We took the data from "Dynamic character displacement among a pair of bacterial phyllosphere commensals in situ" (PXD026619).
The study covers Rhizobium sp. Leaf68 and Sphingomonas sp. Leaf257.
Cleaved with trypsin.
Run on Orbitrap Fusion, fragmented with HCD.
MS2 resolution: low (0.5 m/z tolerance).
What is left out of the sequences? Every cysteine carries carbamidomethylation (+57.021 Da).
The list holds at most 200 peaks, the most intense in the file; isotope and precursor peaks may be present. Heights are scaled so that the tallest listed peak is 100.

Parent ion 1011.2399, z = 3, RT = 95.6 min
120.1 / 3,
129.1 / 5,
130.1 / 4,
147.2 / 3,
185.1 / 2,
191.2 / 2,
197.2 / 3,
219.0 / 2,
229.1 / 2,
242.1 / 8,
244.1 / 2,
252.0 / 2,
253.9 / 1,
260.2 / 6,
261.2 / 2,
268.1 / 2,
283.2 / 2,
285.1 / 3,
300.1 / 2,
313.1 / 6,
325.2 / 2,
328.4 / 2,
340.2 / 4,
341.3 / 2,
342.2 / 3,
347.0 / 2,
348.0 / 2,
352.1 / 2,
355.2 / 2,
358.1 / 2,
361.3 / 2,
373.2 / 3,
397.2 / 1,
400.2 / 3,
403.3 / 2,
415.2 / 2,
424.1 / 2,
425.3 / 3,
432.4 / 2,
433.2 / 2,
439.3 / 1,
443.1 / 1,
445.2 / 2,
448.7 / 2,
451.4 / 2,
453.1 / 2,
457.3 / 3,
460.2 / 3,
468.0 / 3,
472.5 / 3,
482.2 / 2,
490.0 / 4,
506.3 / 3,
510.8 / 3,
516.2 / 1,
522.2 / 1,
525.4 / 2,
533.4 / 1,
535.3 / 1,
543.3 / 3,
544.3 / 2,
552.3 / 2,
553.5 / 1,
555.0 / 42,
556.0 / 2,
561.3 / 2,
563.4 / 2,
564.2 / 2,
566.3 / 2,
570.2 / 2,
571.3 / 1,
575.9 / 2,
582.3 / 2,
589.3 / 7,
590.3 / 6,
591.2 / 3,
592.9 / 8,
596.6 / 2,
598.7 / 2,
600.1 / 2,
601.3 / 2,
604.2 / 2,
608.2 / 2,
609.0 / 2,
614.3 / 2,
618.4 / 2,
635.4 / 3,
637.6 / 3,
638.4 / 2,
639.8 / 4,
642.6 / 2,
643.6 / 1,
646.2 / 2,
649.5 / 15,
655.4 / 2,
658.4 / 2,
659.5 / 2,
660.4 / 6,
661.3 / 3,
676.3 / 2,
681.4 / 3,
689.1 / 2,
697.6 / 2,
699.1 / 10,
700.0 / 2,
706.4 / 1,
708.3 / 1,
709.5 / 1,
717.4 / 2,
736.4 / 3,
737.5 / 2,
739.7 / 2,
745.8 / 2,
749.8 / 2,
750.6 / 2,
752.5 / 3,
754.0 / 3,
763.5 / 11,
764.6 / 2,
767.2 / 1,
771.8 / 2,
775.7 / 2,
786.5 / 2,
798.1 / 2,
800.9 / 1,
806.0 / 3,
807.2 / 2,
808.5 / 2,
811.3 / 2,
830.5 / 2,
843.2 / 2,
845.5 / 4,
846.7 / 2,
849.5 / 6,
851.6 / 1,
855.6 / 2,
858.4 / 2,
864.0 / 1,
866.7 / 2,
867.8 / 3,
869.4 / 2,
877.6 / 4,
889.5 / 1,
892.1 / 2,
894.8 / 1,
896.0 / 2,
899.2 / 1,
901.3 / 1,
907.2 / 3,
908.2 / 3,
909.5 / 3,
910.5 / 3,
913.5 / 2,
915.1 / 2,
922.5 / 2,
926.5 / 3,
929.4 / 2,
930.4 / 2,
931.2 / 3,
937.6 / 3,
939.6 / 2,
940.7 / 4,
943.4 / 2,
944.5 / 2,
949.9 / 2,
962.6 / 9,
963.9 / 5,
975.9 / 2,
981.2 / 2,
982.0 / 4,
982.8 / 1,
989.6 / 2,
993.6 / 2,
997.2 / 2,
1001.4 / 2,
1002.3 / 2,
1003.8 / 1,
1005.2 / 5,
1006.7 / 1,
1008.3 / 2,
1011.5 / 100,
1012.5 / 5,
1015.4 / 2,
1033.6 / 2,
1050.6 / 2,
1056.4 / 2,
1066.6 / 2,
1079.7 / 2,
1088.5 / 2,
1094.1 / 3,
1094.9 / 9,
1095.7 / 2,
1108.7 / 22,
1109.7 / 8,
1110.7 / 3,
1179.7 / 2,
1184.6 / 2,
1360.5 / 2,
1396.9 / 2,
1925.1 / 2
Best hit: AAVAFEAGKPLEIVEIDVAPPQKGEVLIK
Reliability: firm
PTMs: none | Backbone bonds with an ion: 22 of 28 | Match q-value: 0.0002 | Observed mass: 3030.698 Da
Assignments:
y1+ +K 147.2
y2+ +I 260.2
y3+ +L 373.2
y5+ +EV 601.3
y6+ +G 658.4
y7+ +K 786.5
y9++ +PQ 506.3
y10+ +P 1108.7
y10++ 555.0
y11+ +A 1179.7
y12++ +V 639.8
y16++ 867.8
y20++ 1094.1
y27+++ 963.9
b3+ +AAV 242.1
b4+ +A 313.1
b5+ +F 460.2
b6+ +E 589.3
b7+ +A 660.4
b8+ +G 717.4
b9+ +K 845.5
b12+ +PLE 1184.6
b12++ 592.9
b13++ +I 649.5
b14++ +V 699.1
b15++ +E 763.5
b17++ +ID 877.6
b19++ +VA 962.6
y1-H2O+ 129.1
precursor-H2O+++ 1005.2
immonium F 120.1
b7+ iso1 661.3
b9+ iso1 846.7
y10+ iso1 1109.7